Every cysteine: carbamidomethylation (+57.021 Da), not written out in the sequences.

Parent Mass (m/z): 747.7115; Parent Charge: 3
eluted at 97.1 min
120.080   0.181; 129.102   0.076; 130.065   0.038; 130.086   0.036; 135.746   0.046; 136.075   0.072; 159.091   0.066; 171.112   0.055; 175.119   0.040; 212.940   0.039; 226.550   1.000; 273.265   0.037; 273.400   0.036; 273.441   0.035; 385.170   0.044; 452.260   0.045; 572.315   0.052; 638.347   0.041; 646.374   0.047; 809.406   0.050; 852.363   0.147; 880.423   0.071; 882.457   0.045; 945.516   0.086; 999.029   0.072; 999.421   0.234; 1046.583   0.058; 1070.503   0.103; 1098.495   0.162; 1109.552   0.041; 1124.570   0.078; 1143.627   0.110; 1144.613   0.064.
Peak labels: {"y6": 646.374, "y9": 945.516, "y10": 1046.583, "y11": 1143.627, "y11++": 572.315, "b7": 852.363, "b8": 999.421, "b9": 1098.495, "y1-H2O": 129.102, "y1-NH3": 130.086, "a9": 1070.503, "internal-PTAD": 385.170, "F immonium": 120.080}
Leading candidate: DGNFRFDFVPTADISELVAK
P(correct): 0.90
Chemical formula: C102H153N25O32
Intensity explained: 40%
Backbone bonds with an ion: 6 of 19
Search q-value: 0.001
Protein match: Nuclear protein localization protein 4 (FOMPIDRAFT_1028149, S8G259)
Position in protein: 9-28
Stretches of unproven order: D1-D7, A12-I14, S15-K20

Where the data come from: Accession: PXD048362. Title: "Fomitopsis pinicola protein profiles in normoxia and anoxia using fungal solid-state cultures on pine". Derived from Fomitopsis pinicola. The enzyme used for digestion was trypsin. MS instrument: Orbitrap Exploris 480.